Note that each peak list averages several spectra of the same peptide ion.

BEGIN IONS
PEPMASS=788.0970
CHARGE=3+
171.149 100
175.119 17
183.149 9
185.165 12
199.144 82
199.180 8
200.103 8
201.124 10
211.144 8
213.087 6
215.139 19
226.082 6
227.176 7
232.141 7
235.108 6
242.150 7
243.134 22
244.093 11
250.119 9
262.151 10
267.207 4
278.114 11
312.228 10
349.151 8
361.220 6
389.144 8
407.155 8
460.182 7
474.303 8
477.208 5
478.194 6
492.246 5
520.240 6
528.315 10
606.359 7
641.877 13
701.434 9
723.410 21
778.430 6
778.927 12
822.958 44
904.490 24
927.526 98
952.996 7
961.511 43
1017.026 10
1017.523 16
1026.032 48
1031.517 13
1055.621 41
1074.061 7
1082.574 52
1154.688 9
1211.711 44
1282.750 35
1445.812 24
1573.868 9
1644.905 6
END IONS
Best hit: VVIENYAQYAGVKPEQVLVSR [99%]
Modifications: none
Cleavages seen: 17 of 20
Order not fixed by the main ion series: P14-E15, Q16-V17
Fragment assignments:
a2: 171.149
y1: 175.119
b2: 199.144
internal-AQ: 200.103
internal-IE-CO: 215.139
internal-EN-H2O: 226.082
internal-YA: 235.108
internal-IE: 243.134
internal-EN: 244.093
internal-NY-CO: 250.119
y2: 262.151
internal-NY: 278.114
b3: 312.228
internal-NYA: 349.151
y3: 361.220
internal-ENY-H2O: 389.144
internal-ENY: 407.155
y4: 474.303
internal-NYAQ: 477.208
internal-ENYA: 478.194
internal-IENY: 520.240
y9++: 528.315
y11++: 606.359
y12++: 641.877
y6: 701.434
y13++: 723.410
y14-H2O++: 778.430
y14-NH3++: 778.927
y15++: 822.958
y16++: 904.490
y8: 927.526
y17-NH3++: 952.996
y17++: 961.511
y18-H2O++: 1017.026
y18-NH3++: 1017.523
y18++: 1026.032
y9: 1055.621
y19-NH3++: 1074.061
y19++: 1082.574
y10: 1154.688
y11: 1211.711
y12: 1282.750
y13: 1445.812
y14: 1573.868
y15: 1644.905

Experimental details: The analysed material came from Escherichia coli. The spectra were recorded with HCD fragmentation.